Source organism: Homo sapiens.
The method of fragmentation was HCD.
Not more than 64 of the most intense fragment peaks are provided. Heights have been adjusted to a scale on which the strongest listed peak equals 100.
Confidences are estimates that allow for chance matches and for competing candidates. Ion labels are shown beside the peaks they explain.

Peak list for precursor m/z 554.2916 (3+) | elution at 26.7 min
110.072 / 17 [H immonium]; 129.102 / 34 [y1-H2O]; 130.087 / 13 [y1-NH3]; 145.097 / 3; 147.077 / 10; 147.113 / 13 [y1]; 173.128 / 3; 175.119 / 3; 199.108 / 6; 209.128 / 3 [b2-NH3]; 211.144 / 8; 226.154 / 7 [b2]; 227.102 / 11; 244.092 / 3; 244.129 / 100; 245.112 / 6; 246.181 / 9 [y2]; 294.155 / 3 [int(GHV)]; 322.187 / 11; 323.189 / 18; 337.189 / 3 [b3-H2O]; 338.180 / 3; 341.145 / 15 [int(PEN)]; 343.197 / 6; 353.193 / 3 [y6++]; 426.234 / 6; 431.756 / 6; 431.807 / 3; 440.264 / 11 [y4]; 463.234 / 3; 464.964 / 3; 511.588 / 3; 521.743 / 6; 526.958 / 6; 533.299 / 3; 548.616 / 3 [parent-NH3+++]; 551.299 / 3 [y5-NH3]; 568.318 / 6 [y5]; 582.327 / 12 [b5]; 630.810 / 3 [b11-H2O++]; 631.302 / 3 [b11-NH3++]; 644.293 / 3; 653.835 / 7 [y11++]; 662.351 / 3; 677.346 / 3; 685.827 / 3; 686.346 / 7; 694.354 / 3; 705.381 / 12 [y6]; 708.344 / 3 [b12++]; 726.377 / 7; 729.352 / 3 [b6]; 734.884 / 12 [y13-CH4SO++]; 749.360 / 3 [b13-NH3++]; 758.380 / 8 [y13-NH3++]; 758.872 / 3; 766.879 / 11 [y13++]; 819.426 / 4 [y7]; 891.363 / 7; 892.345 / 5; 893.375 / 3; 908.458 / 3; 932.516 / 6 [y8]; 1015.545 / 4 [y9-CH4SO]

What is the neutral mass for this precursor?
1659.853 Da, where the mass equals 3 times (m/z − 1.00728).

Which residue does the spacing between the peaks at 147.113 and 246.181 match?
The spacing of 99.068 matches valine (V), whose residue mass is 99.068.

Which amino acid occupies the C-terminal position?
Lysine [K].

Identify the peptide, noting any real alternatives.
{"KPENIM(+15.99)LNHQGHVK": "99%"}

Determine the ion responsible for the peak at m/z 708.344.
The peak at m/z 708.344 belongs to b12++, i.e. the first 12 residues (KPENIMLNHQGH), charge 2+.

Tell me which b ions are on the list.
b2, b5, b6 and b12.

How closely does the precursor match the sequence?
Expected m/z 554.2911; deviation +0.9 ppm.

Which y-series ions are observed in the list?
y1, y2, y4, y5, y6, y7, y8, y11 and y13.